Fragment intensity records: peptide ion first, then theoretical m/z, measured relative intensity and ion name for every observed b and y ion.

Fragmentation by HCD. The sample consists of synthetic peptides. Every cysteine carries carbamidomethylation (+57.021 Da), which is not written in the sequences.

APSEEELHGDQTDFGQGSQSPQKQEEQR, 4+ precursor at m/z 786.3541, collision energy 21
169.097 37 b2
256.129 7 b3
303.178 11 y2
385.172 7 b4
447.204 15 b8++
475.714 4 b9++
510.582 4 y13+++
514.214 4 b5
521.767 7 y8++
533.228 15 b10++
565.283 4 y9++
578.612 11 y15+++
597.257 22 b11++
643.257 7 b6
647.781 19 b12++
650.636 7 y17+++
672.829 11 y11++
693.323 4 y18+++
701.339 48 y12++
705.294 59 b13++
750.672 7 y20+++
756.341 7 b7
765.369 30 y13++
778.829 30 b14++
793.880 100 y14++
796.358 11 y21+++
807.339 11 b15++
834.053 19 y22+++
867.414 52 y15++
871.369 15 b16++
877.067 11 y23+++
893.400 7 b8
920.081 22 y24+++
924.927 26 y16++
947.413 4 b26+++
963.096 19 y25+++
975.451 19 y17++
992.106 96 y26+++
1024.457 7 y27+++
1039.480 7 y18++
1042.528 4 y8
1125.505 11 y20++

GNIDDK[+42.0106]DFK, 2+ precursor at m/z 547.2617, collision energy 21
147.113 9 y1
172.072 45 b2
285.156 20 b3
294.181 15 y2
400.183 5 b4
405.187 1 y6++
409.208 9 y3
461.729 32 y7++
515.210 3 b5
518.751 10 y8++
579.314 10 y4
685.315 2 b6
694.341 35 y5
800.342 4 b7
809.368 100 y6
922.452 39 y7
947.411 3 b8

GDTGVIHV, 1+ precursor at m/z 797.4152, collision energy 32
255.145 100 y2
274.103 3 b3
331.125 12 b4
368.229 23 y3
430.193 31 b5
467.298 2 y4
524.319 2 y5
543.277 8 b6
625.367 12 y6
680.336 20 b7

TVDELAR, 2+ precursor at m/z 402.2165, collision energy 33
175.119 48 y1
201.123 11 b2
246.156 5 y2
316.150 2 b3
359.240 15 y3
488.283 27 y4
603.310 100 y5
702.378 7 y6

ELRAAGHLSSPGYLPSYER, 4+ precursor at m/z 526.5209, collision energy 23
175.119 1 y1
326.158 50 y5++
382.701 4 y6++
467.225 3 y3
484.925 2 b14+++
511.773 4 b10++
554.257 9 y4
588.810 41 b12++
651.310 83 y5
670.341 100 b13++
726.883 26 b14++
764.394 1 y6
848.474 1 b8
1022.538 3 b10

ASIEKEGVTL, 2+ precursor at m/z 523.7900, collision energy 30
132.102 67 y1
159.076 31 b2
233.150 100 y2
272.160 5 b3
401.203 12 b4
444.755 40 y8++
488.271 5 y9++
518.282 7 y5
529.298 5 b5
646.377 48 y6
658.341 9 b6
715.362 12 b7
775.420 89 y7
814.430 44 b8
888.504 38 y8
915.478 18 b9
975.536 11 y9

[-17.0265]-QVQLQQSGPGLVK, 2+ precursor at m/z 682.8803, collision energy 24
147.113 27 y1
246.181 45 y2
339.166 100 b3
452.250 39 b4
457.259 6 y9++
513.340 18 y5
513.801 6 y10++
570.361 27 y6
577.830 12 y11++
580.309 19 b5
657.393 46 y7
708.367 17 b6
785.452 46 y8
795.400 18 b7
913.510 45 y9
1026.594 17 y10

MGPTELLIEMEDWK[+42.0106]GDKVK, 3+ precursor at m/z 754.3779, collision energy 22
189.069 9 b2
286.122 2 b3
374.276 2 y3
451.758 5 y7++
516.212 5 b5
629.296 2 b6
639.313 2 y10++
703.835 7 y11++
742.380 5 b7
760.377 14 y12++
816.919 21 y13++
873.461 33 y14++
937.982 26 y15++
988.506 21 y16++
1037.032 44 y17++
1065.543 100 y18++

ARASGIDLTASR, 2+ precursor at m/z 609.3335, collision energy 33
175.119 34 y1
228.146 15 b2
262.151 5 y2
299.183 4 b3
333.188 5 y3
336.177 3 b7++
386.215 2 b4
392.719 3 b8++
434.236 16 y4
443.236 8 b5
460.246 2 y9++
547.320 88 y5
556.320 7 b6
573.815 6 y11++
662.347 24 y6
671.347 100 b7
775.431 8 y7
784.431 14 b8
832.452 17 y8
885.479 11 b9
919.484 24 y9
956.516 15 b10
990.521 51 y10
1043.548 11 b11

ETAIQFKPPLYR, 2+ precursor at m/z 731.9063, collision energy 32
175.119 7 y1
231.098 4 b2
302.135 26 b3
338.182 2 y2
415.219 8 b4
524.801 4 y8++
543.277 4 b5
548.319 7 y4
581.343 7 y9++
616.861 7 y10++
645.372 100 y5
667.385 3 y11++
690.346 2 b6
773.467 26 y6
920.535 39 y7
1048.594 36 y8
1161.678 6 y9
1232.715 3 y10

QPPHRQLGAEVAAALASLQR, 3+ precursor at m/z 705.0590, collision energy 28
175.119 12 y1
303.178 8 y2
416.262 8 y3
503.294 42 y4
557.791 17 b10++
574.331 92 y5
607.325 21 b11++
642.844 21 b12++
678.363 21 b13++
687.415 83 y6
713.881 25 b14++
758.452 88 y7
770.423 8 b15++
805.942 8 b16++
829.489 100 y8
900.526 88 y9
944.529 96 y18++
999.595 25 y10
1128.637 8 y11
1256.696 8 y13

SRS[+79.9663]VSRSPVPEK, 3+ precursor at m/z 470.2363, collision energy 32
147.113 40 y1
244.140 5 b2
276.155 7 y2
328.684 2 y6++
373.208 40 y3
377.174 7 b6++
406.735 2 y7++
411.139 4 b3
420.690 12 b7++
450.251 2 y8++
469.216 12 b8++
472.277 2 y4
499.785 5 y9++
518.750 100 b9++
567.277 5 b10++
631.798 28 b11++
656.361 6 y6
840.372 2 b7
1036.494 5 b9